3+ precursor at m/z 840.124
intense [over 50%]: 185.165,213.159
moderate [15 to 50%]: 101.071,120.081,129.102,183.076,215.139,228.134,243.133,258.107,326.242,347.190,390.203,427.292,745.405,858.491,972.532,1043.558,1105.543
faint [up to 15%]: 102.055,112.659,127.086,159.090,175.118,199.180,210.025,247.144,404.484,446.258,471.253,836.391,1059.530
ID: VILTPHIGGSTAEAQANIGLEVAEK (0.90)
Chemical formula: C110H184N30O37; Explained intensity: 63%; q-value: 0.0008; Precursor neutral mass: 2517.350 Da; Order not shown by the fragments: V1-I2, P5-Q15, G19-E21, A23-K25
Explained peaks: 347.190 y3 | 446.258 y4 | 745.405 y7 | 858.491 y8 | 972.532 y9 | 1043.558 y10 | 213.159 b2 | 326.242 b3 | 427.292 b4 | 129.102 y1-H2O | 185.165 a2 | 215.139 internal-LT | 228.134 internal-NI | 243.133 internal-LE | 101.071 Imm-Q | 102.055 Imm-E

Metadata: Proteins were subjected to digestion with trypsin. Instrument: Orbitrap Fusion. These are deconvoluted peaks, so an ion of higher charge, the precursor included, can appear at its 1+ m/z.